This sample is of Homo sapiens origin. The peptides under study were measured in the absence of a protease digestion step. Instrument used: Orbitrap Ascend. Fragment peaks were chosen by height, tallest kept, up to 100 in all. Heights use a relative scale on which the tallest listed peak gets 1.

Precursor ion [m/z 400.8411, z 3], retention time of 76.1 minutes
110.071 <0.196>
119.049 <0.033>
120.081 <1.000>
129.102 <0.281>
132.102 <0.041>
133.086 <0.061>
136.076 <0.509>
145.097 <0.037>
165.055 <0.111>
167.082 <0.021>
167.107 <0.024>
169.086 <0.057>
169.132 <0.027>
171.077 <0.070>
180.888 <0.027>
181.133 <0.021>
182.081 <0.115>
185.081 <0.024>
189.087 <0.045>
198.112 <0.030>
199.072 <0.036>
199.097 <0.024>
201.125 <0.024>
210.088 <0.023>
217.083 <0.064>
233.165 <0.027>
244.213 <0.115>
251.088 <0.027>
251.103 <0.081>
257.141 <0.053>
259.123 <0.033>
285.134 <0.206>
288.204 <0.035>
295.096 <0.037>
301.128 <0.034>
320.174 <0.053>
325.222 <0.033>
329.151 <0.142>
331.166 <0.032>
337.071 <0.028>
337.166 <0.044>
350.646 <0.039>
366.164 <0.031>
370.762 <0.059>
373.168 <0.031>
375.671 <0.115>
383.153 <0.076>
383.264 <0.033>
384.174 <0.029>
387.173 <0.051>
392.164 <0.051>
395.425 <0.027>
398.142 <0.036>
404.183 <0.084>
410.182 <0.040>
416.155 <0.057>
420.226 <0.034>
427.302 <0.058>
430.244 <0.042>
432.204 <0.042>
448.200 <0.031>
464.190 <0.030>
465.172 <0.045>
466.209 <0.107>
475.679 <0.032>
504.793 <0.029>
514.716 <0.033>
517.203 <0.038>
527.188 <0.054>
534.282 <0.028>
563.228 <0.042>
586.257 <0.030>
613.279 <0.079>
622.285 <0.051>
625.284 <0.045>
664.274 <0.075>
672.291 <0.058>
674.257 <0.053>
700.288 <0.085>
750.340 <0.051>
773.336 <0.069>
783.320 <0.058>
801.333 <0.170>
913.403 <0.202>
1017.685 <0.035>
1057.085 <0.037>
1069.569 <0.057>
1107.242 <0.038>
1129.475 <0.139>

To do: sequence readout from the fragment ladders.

Precursor at m/z 400.8411 and 3+, hence neutral mass 1199.501 Da.

y ladder from the C-terminus, baseline water + proton = 19.018:
y1 182.081: +163.063 = Y
y2 329.151: +147.070 = F
y3 466.209: +137.058 = H
y4 613.279: +147.070 = F
y5 750.340: +137.061 = H
y6 913.403: +163.063 = Y
y8 1129.475: +216.072 = a mass that would fit D + T, or E + S
What remains between the final y ion and the whole peptide (MH+)? 71.03 = A

Together the steps give A[216.072]YHFHFY, with each open stretch written as its mass.

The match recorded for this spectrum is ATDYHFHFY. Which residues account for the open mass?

216.072 Da is TD, whose residues add up to 216.075.
The peptide's calculated mass is 1199.504 Da.

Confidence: 99%
Peaks accounted for: y1 (182.081), y2 (329.151), y3 (466.209), y4 (613.279), y5 (750.340), y5++ (375.671), y6 (913.403), y7++ (514.716), y8 (1129.475), y3-H2O (448.200), a2 (145.097), internal-TD-CO (189.087), internal-TD-H2O (199.072), internal-TD (217.083), internal-HF-CO (257.141), internal-HF (285.134), internal-YH (301.128), internal-DYH (416.155), internal-FHF (432.204), internal-TDYH (517.203), internal-DYHF (563.228), immonium H (110.071), immonium F (120.081), immonium Y (136.076)